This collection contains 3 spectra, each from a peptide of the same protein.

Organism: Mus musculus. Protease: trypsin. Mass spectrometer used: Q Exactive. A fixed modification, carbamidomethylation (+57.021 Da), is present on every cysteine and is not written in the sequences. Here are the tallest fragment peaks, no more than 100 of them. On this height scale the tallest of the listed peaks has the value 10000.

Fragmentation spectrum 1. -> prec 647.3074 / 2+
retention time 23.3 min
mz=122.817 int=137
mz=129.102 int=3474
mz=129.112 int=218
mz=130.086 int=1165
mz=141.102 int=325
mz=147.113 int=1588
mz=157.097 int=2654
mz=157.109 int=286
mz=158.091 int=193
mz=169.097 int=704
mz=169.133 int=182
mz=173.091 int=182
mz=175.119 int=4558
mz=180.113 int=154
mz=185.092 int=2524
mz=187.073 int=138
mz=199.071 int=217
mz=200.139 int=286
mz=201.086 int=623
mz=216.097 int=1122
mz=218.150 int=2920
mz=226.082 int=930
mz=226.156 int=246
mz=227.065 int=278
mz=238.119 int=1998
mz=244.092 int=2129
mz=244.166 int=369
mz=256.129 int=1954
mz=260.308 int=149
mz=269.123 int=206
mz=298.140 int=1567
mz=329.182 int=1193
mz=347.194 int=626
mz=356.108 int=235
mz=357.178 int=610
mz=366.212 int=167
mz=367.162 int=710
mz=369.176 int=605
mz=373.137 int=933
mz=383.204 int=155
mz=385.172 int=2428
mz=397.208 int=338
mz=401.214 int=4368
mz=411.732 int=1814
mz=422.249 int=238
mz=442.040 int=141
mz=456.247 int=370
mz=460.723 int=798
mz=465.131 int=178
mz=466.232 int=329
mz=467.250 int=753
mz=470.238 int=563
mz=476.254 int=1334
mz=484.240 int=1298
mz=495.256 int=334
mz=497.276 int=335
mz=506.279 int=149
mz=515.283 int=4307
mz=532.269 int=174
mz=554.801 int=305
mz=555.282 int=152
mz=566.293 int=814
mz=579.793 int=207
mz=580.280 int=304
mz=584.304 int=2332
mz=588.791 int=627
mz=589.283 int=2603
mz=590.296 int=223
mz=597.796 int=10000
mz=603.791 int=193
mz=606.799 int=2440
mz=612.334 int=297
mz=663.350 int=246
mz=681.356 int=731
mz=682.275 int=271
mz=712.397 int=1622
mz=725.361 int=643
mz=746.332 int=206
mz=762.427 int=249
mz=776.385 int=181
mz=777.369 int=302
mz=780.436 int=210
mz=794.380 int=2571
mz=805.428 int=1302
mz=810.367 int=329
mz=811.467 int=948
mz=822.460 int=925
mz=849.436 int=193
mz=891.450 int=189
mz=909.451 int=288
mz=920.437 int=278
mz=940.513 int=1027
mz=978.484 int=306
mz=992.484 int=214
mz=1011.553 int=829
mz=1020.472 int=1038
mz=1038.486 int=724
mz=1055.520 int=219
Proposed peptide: SPAEVKS[+79.9663]PAEAK [99%]
Peak identities: 129.102 (y_1-H2O+), 130.086 (y_1-NH3+), 147.113 (y_1+), 157.097 (a_2+), 185.092 (b_2+), 200.139 (y_2-H2O+), 218.150 (y_2+), 238.119 (b_3-H2O+), 256.129 (b_3+), 298.140 (internal-PAE), 329.182 (y_3-H2O+), 347.194 (y_3+), 357.178 (a_4+), 367.162 (b_4-H2O+), 369.176 (internal-PAEA), 385.172 (b_4+), 397.208 (internal-PAEV), 456.247 (a_5+), 466.232 (b_5-H2O+), 484.240 (b_5+), 497.276 (y_5-H2O+), 506.279 (y_10-H3PO4++), 515.283 (y_5+), 554.801 (y_11-H3PO4++), 584.304 (y_6-H3PO4+), 603.791 (y_11++), 612.334 (b_6+), 681.356 (b_7-H3PO4+), 682.275 (y_6+), 712.397 (y_7-H3PO4+), 810.367 (y_7+), 811.467 (y_8-H3PO4+), 909.451 (y_8+), 940.513 (y_9-H3PO4+), 978.484 (b_10-H3PO4+), 1011.553 (y_10-H3PO4+), 1020.472 (y_9-H2O+), 1038.486 (y_9+)

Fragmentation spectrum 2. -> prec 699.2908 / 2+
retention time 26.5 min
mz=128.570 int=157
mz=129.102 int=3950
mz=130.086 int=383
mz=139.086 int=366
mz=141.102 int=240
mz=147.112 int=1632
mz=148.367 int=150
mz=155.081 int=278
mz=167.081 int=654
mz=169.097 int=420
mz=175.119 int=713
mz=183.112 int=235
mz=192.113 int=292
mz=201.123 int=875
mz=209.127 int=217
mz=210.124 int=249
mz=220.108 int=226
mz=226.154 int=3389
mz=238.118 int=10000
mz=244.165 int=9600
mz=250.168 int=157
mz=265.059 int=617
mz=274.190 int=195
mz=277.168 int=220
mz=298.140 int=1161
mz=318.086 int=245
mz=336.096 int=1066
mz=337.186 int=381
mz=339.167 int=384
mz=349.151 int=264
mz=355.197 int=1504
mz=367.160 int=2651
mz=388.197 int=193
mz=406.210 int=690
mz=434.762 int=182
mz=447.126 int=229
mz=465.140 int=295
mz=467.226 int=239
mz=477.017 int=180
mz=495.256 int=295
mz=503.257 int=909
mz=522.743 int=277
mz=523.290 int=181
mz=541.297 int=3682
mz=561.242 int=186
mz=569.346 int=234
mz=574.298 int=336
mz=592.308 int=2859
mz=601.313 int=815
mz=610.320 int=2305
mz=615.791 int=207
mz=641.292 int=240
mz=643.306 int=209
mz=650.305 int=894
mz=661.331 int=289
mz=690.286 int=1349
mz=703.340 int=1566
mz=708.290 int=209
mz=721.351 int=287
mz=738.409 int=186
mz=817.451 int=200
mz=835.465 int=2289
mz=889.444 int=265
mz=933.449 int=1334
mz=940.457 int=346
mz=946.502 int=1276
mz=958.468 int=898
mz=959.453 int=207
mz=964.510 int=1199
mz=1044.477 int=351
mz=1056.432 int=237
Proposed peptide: S[+79.9663]PAEPKS[+79.9663]PAEPK [99%]
Peak identities: 129.102 (y_1-H2O+), 130.086 (y_1-NH3+), 141.102 (internal-PA-CO), 147.112 (y_1+), 167.081 (b_2-H3PO4+), 169.097 (internal-PA), 226.154 (y_2-H2O+), 238.118 (b_3-H3PO4+), 244.165 (y_2+), 265.059 (b_2+), 298.140 (internal-PAE), 318.086 (b_3-H2O+), 336.096 (b_3+), 355.197 (y_3-H2O+), 367.160 (b_4-H3PO4+), 447.126 (b_4-H2O+), 465.140 (b_4+), 467.226 (y_8++), 522.743 (y_9-H2O++), 523.290 (y_5-H2O+), 541.297 (y_5+), 561.242 (internal-PKS[+79.9663]PA), 592.308 (b_6-H3PO4+), 610.320 (y_6-H3PO4+), 615.791 (y_11++), 650.305 (precursor-H3PO4++), 690.286 (b_6+), 708.290 (y_6+), 738.409 (y_7-H3PO4+), 835.465 (y_8-H3PO4+), 933.449 (y_8+), 964.510 (y_9-H3PO4+), 1044.477 (y_9-H2O+), 1056.432 (b_10-H3PO4+)

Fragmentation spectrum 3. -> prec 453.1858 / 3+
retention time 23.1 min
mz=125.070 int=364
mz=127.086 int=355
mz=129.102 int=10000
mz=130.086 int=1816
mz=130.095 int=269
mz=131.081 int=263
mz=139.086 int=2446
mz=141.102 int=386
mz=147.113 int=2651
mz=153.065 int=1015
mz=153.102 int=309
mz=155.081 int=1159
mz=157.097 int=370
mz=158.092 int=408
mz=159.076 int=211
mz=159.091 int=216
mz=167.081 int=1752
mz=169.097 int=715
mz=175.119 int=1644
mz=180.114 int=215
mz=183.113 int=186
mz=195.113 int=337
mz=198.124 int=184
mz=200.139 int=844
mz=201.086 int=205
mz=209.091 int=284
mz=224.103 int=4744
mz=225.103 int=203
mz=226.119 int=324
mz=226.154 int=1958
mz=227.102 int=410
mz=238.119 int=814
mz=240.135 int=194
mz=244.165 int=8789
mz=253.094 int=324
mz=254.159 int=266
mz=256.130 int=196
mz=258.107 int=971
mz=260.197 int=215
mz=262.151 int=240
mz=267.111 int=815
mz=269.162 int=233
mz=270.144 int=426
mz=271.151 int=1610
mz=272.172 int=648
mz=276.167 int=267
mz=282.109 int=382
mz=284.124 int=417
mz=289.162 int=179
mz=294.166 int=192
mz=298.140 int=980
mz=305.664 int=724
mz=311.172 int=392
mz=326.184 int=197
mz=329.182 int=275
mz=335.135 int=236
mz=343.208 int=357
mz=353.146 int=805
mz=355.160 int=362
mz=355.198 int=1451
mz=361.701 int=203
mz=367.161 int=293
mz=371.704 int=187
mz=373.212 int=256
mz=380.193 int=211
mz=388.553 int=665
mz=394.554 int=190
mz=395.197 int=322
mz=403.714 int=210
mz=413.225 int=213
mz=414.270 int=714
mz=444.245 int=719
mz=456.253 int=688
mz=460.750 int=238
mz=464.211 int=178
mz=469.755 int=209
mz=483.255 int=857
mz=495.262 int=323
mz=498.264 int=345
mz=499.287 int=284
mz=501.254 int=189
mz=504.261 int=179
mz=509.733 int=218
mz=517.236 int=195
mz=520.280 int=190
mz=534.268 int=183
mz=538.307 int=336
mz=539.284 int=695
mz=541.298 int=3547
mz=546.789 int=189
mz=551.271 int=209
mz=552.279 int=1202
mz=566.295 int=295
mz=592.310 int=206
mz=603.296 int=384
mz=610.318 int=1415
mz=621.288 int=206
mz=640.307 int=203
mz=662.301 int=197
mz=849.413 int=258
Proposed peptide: S[+79.9663]PGEAKS[+79.9663]PAEPK [99%]
Peak identities: 127.086 (internal-PG-CO), 129.102 (y_1-H2O+), 130.086 (y_1-NH3+), 141.102 (internal-PA-CO), 147.113 (y_1+), 155.081 (internal-PG), 167.081 (b_2-H3PO4+), 169.097 (internal-PA), 200.139 (internal-AK), 201.086 (internal-EA), 209.091 (internal-EP-H2O), 224.103 (b_3-H3PO4+), 226.154 (y_2-H2O+), 227.102 (internal-EP), 244.165 (y_2+), 258.107 (internal-GEA), 271.151 (y_5++), 284.124 (internal-PGE), 298.140 (internal-PAE), 305.664 (y_6-H3PO4++), 311.172 (internal-EAK-H2O), 329.182 (internal-EAK), 353.146 (b_4-H3PO4+), 355.160 (internal-PGEA), 355.198 (y_3-H2O+), 444.245 (y_4+), 469.755 (y_9-H3PO4++), 483.255 (internal-PGEAK), 498.264 (y_10-H3PO4++), 509.733 (y_9-H2O++), 541.298 (y_5+), 546.789 (y_11-H3PO4++), 552.279 (b_6-H3PO4+), 610.318 (y_6-H3PO4+)

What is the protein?
Neurofilament heavy polypeptide (Nefh, P19246).

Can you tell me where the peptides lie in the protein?
SPGEAKSPAEPK (553-564), SPAEPKSPAEPK (559-570), SPAEVKSPAEAK (697-708).

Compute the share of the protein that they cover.
3% of the sequence (30 out of 1090 residues).